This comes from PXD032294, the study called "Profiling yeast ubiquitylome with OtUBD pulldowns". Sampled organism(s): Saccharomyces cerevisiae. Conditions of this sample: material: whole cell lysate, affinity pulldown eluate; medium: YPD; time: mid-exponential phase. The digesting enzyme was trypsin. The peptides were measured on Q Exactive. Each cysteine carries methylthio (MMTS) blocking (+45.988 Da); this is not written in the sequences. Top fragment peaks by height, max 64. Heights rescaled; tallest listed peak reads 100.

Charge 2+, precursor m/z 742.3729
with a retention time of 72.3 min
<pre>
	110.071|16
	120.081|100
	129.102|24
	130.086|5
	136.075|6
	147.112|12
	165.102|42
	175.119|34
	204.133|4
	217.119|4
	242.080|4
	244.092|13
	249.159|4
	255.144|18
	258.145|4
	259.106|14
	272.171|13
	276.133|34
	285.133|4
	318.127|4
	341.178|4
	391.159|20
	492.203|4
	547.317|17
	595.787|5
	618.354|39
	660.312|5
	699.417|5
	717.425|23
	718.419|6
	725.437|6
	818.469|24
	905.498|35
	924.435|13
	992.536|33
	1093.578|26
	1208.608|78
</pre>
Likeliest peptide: FQDTSSTVASTALR (confidence 0.99)
Modifications: none
Chemical formula: C62H102N18O24
Precursor error: -0.1 ppm
Bond coverage: 9 of 13
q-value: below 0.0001
Source protein: Serine/threonine-protein kinase TOR1 (TOR1, P35169)
Location: 760-773
Observed mass: 1482.731 Da
Explained peaks: y1 175.12; y5 547.32; y6 618.35; y7 717.43; y8 818.47; y9 905.50; y10 992.54; y11 1093.58; y12 1208.61; b2 276.13; b3 391.16; b4 492.20; y7-H2O 699.42; b2-NH3 259.11; int QD 244.09; int VAS 258.15; imm. F 120.08